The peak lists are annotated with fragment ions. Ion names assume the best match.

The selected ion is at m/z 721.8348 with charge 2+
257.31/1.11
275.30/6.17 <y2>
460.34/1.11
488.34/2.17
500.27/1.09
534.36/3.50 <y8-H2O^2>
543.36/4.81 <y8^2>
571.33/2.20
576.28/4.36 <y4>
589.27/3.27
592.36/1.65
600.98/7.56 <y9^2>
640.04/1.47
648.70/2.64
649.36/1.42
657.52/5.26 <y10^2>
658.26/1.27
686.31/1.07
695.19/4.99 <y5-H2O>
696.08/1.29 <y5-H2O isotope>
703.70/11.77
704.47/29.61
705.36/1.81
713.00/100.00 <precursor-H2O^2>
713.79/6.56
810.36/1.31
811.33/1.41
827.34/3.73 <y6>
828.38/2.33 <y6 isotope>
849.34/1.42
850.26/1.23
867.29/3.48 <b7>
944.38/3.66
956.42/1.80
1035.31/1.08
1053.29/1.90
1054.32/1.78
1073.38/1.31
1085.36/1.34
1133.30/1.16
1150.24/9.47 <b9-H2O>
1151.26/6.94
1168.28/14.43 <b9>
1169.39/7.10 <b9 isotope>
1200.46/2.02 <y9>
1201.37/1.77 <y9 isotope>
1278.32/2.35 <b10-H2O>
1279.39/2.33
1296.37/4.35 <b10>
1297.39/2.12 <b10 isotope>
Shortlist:
1. EIDEENHWDKK [secure]
Mods: none
Formula: C62H91N17O23
Monoisotopic mass: 1441.6474 Da
Mass error: +5.3 ppm
Bond coverage: 7 of 10
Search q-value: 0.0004
Protein: Cytochrome b-c1 complex subunit 7 (BEMITA_LOCUS4059, A0A9P0EYU3)
Residues: 105-115
Measured neutral mass: 1441.655 Da

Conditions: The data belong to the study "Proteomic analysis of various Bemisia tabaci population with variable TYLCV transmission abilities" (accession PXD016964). Sample source (organism): Bemisia tabaci. Cleavage enzyme: trypsin. Instrument for these spectra: LTQ Orbitrap Velos. The fragment scans are low resolution (about ±0.5 m/z).